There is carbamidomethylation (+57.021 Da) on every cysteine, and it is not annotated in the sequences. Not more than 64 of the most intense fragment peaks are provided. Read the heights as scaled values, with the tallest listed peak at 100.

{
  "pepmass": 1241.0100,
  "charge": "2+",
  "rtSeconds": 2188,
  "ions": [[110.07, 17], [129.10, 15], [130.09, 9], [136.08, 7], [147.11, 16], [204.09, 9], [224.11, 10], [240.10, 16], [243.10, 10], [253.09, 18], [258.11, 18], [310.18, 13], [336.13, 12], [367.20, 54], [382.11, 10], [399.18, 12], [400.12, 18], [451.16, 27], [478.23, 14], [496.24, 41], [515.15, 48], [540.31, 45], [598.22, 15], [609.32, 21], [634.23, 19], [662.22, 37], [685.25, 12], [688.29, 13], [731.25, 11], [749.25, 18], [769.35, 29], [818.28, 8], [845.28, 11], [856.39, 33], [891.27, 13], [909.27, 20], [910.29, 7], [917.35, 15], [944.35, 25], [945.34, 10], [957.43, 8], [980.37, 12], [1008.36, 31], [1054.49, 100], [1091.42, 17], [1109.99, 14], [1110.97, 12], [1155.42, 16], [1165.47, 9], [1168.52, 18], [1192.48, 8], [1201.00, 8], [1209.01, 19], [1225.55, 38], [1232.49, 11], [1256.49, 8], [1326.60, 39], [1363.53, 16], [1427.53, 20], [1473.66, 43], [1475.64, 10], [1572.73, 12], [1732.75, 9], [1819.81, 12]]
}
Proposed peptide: M(+15.99)DHDFSCVFTGNPTSCIEGYK (98%)
Formula: C105H153N27O37S3
Error: -1.1 ppm
Bond coverage: 18 of 20
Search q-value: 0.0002
Protein match: Uncharacterized protein (LOC102148236, A0A9L0RG39)
Fragment annotation: immonium H (110.07), y1-H2O+ (129.10), y1-NH3+ (130.09), immonium Y (136.08), y1+ (147.11), internal-DH (253.09), y2+ (310.18), b3-CH4SO+ (336.13), y3+ (367.20), b4-CH4SO+ (451.16), y4-H2O+ (478.23), y4+ (496.24), b4+ (515.15), b5-CH4SO+ (598.22), y5+ (609.32), a5+ (634.23), b5+ (662.22), internal-PTSCIE (688.29), b6-H2O+ (731.25), b6+ (749.25), y6+ (769.35), y7+ (856.39), b7-H2O+ (891.27), b8-CH4SO+ (944.35), y8+ (957.43), b8+ (1008.36), y9+ (1054.49), b9-CH4SO+ (1091.42), y19++ (1109.99), b9+ (1155.42), y10+ (1168.52), parent-CH4SO++ (1209.01), y11+ (1225.55), parent-NH3++ (1232.49), y12+ (1326.60), b12-CH4SO+ (1363.53), b12+ (1427.53), y13+ (1473.66), y14+ (1572.73), y15+ (1732.75), y16+ (1819.81)

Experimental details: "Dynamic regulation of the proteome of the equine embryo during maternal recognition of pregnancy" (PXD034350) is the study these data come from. Sample origin: Equus caballus. The study examines how the proteome and transcriptome of the equine embryo change during maternal recognition of pregnancy. Embryos were collected by uterine flushing from mares on days 10 to 13 after ovulation, and proteins were compared mainly between small (≤5 mm) and large (≥7 mm) embryos. Recorded for this sample: material: embryo (conceptus). Proteins were digested with trypsin. Acquisition details: instrument Q Exactive HF, fragmentation HCD.